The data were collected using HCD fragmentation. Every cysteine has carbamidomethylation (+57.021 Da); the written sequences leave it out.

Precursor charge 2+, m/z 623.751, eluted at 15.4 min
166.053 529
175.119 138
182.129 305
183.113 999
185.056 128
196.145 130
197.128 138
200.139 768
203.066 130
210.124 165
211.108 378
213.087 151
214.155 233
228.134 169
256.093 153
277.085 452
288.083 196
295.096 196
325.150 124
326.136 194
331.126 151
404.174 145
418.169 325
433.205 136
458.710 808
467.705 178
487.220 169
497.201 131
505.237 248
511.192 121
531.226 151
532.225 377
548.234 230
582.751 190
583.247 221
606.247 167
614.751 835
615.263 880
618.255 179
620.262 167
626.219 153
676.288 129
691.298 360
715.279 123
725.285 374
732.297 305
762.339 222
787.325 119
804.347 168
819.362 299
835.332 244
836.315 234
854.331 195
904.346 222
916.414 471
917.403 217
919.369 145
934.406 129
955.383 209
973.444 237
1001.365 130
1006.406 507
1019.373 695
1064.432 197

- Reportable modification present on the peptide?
  Yes, the peptide bears oxidation on M11.

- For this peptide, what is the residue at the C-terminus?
  Methionine, written M.

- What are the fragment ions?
    166.053 y1
  295.096 y2
  531.226 y4
  618.255 y5
  732.297 y6
  904.346 y8
  1019.373 y9
  228.134 b2
  277.085 y2-H2O
  715.279 y6-NH3
  1001.365 y9-H2O
  210.124 b2-H2O
  211.108 b2-NH3
  325.150 b3-H2O
  326.136 b3-NH3
  497.201 b5-H2O
  835.332 b8-H2O
  836.315 b8-NH3
  418.169 b8-H2O²⁺
  934.406 b9-H2O
  467.705 b9-H2O²⁺
  1064.432 b10-NH3
  532.225 b10-H2O²⁺
  200.139 a2
  614.751 precursor-H2O²⁺
  288.083 internal DGD

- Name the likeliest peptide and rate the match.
  QVDGDNSHVEM(+15.99) (high, 90%)

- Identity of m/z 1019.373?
  The peak at m/z 1019.373 belongs to y9, i.e. the last 9 residues (DGDNSHVEM), charge 1+.

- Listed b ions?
  b2.

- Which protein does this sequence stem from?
  Transferrin receptor protein 1 (TFRC, P02786), residues 28 to 38.